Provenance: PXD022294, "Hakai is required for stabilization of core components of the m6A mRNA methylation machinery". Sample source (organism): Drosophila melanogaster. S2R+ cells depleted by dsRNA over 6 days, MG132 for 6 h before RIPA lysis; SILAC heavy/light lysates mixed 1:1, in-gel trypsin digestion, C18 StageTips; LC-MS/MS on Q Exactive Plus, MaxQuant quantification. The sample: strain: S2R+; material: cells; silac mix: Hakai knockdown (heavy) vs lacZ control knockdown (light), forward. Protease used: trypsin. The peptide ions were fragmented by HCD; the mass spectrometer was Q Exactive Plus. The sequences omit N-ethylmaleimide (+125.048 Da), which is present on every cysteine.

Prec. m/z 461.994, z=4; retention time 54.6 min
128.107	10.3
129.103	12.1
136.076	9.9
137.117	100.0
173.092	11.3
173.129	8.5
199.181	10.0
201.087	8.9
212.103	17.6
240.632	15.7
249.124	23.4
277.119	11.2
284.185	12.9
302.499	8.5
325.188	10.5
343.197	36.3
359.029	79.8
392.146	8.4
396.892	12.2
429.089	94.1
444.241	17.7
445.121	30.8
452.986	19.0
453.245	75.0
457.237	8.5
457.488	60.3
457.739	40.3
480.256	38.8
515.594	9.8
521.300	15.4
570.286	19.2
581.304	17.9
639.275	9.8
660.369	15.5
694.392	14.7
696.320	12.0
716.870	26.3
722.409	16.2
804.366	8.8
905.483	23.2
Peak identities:
ion	m/z
y3	343.197
y4	480.256
y4++	240.632
y5	581.304
y6	694.392
y8	905.483
y8++	453.245
y8+++	302.499
y9++	521.300
y10+++	396.892
y12++	716.870
y14+++	570.286
b2	284.185
b6	804.366
y3-H2O	325.188
y8-H2O++	444.241
parent-H2O++++	457.488
parent-NH3++++	457.739
internal PN	212.103
internal FE-CO	249.124
internal FE	277.119
internal FED	392.146
Matches:
- K(+8)FEDEFK(+8)PNLTHTGR(+10) | firm
Modifications: a heavy SILAC label on K1, a heavy SILAC label on K7 and a heavy SILAC label on R15
Formula: C63[13C]18H123N15[15N]8O25
Calculated monoisotopic mass: 1843.9427 Da
Bond coverage: 10 of 14
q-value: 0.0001
Protein match: RING-type E3 ubiquitin transferase (CYC4, Q7K231)
Residues: 349-363
Neutral mass: 1843.947 Da
Residues whose order the peaks leave open: D4-E5, P8-N9, T13-R15